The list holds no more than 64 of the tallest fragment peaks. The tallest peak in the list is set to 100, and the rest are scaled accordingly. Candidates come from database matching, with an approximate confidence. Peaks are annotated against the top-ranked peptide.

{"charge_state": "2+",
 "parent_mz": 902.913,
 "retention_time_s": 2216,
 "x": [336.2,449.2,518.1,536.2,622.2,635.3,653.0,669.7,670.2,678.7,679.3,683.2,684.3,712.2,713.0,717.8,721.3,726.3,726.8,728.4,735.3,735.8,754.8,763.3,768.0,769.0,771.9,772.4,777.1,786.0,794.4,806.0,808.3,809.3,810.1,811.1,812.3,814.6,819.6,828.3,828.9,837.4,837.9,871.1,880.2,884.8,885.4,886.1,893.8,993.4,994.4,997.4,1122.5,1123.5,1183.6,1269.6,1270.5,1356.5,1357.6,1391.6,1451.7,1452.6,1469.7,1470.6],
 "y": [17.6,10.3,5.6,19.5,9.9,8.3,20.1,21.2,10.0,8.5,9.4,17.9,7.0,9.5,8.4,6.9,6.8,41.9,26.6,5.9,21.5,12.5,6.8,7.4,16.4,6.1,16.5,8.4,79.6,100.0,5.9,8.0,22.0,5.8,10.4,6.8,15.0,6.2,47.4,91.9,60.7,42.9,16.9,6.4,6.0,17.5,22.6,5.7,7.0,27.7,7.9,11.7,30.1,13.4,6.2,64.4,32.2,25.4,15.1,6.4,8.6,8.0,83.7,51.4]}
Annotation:
336.2	y3
449.2	y4
518.1	y5-H2O
536.2	y5
622.2	b6
635.3	b12 2+
678.7	b13 2+
679.3	b7
683.2	y6
684.3	y6 isotope
735.3	b14 2+
786.0	b15 2+
794.4	y7-H2O
808.3	b8
809.3	b8 isotope
810.1	y15 2+
812.3	y7
837.4	b16 2+ or a9
893.8	precursor-H2O 2+
993.4	b10
994.4	b10 isotope
997.4	y9
1122.5	b11
1123.5	b11 isotope
1183.6	y11
1269.6	b12
1270.5	b12 isotope
1356.5	b13
1357.6	b13 isotope
1391.6	y13
1451.7	b14-H2O
1469.7	b14
1470.6	b14 isotope
What it could be:
  ADVQAHGEGQEFSITCL | near certain
PTMs: none
Cleavages seen: 11 of 16
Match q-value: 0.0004
Protein's organism: Homo sapiens
Precursor neutral mass: 1803.811 Da
Specificity: one end was not made by the enzyme

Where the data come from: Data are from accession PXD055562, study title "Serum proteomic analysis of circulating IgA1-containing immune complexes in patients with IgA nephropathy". Species: Homo sapiens. The sample: material: blood serum; extract: monomeric IgA1 fraction. The peptides come from proteins digested with trypsin. The experiment used LTQ Orbitrap Velos as its mass spectrometer. Fragment masses are of low resolution, good to about 0.5 m/z.